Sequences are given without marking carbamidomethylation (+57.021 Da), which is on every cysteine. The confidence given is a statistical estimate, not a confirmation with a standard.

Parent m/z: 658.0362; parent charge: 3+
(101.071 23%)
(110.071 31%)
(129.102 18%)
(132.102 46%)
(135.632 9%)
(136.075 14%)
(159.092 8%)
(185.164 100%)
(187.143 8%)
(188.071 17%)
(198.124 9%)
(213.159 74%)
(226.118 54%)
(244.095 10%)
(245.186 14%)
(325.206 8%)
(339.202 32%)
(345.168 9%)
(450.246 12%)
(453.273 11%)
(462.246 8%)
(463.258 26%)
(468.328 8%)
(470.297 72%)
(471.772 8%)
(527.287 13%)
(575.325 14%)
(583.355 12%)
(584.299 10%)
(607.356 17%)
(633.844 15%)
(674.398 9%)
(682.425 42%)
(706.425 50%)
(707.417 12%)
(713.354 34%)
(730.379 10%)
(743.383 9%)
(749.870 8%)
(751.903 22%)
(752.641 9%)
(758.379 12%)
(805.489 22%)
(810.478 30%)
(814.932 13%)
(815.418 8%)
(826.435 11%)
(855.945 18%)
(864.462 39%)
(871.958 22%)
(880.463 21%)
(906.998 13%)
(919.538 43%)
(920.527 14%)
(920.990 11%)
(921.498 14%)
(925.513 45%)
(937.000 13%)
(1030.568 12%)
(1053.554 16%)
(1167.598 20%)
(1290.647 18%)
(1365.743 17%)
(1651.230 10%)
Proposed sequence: VLVRVDQDQNVVHPQLL [99%]
Mods: none
Chemical formula: C87H146N26O26
Calculated mass: 1971.0902 Da
Error: -1.7 ppm
Matched intensity: 76%
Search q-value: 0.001
From protein: Solute carrier family 12 member 5 (SLC12A5, Q9H2X9)
Residues: 699-715
Observed mass: 1971.087 Da
Residues whose order the peaks leave open: V1-L2, V3-R4, V5-D6, P14-Q15
Peaks accounted for: a2+ = 185.164 | b2+ = 213.159 | y4+ = 470.297 | PQ internal = 226.118 | y6+ = 706.425 | y1+ = 132.102 | b8+ = 925.513 | y8+ = 919.538 | b6+ = 682.425 | b15++ = 864.462 | PQL internal = 339.202 | immonium H = 110.071 | b7+ = 810.478 | b8++ = 463.258 | immonium Q = 101.071 | b13++ = 751.903 | y7+ = 805.489 | y15-NH3++ = 871.958 | y15++ = 880.463 | b10+ = 1167.598 | b15-NH3++ = 855.945 | b12+ = 1365.743 | y5+ = 607.356 | b9+ = 1053.554 | b11++ = 633.844 | y2+ = 245.186 | b16++ 13C = 921.498 | b9++ = 527.287 | y9-NH3+ = 1030.568 | NVVH internal = 450.246 | b16++ = 920.990 | y4-NH3+ = 453.273 | b10++ = 584.299 | PQ-CO internal = 198.124 | b13-NH3++ = 743.383 | b4+ = 468.328 | VHPQ internal = 462.246

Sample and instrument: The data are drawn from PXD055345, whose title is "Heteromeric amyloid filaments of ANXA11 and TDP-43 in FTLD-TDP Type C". The sample was obtained from Homo sapiens. Experimental condition: material: prefrontal cortex, sarkosyl-insoluble filament extract; clinical group: FTLD-TDP type C; extract: sarkosyl-insoluble, chymotrypsin digest; fraction: 5. The protease here was chymotrypsin. Instrument: Q Exactive Plus; fragmentation: HCD.